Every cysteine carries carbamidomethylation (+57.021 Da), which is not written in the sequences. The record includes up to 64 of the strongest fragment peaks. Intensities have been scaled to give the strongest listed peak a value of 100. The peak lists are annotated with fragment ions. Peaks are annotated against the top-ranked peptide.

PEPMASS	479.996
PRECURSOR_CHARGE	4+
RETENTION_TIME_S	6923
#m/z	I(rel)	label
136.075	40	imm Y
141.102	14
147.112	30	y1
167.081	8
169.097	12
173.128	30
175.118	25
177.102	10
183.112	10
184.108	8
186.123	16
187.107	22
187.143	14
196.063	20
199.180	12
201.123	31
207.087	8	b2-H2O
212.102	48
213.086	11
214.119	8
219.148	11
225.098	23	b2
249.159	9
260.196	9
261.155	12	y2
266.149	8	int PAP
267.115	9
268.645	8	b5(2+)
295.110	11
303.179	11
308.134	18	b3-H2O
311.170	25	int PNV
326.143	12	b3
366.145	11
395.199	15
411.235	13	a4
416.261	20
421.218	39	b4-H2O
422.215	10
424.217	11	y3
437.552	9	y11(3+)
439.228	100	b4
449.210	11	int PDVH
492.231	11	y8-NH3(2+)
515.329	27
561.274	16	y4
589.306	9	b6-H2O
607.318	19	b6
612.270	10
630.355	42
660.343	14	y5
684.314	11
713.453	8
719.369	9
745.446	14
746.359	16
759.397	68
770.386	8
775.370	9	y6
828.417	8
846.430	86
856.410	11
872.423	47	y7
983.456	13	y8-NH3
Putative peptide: HSTIPAPNVQPDVHYNK (firm)
PTMs: none
Theoretical neutral mass: 1915.9541 Da
Explained intensity: 41%
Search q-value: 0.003
Cleavage: one end was not made by the enzyme
Residues whose order the peaks leave open: H1-S2, P7-Q10

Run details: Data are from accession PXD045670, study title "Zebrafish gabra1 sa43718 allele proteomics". Sample: Danio rerio. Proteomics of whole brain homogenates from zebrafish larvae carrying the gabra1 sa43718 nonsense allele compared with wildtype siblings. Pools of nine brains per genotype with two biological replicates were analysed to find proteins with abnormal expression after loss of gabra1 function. Sample details: material: whole brain homogenate. The enzyme used for digestion was trypsin. Mass spectrometer used: Q Exactive.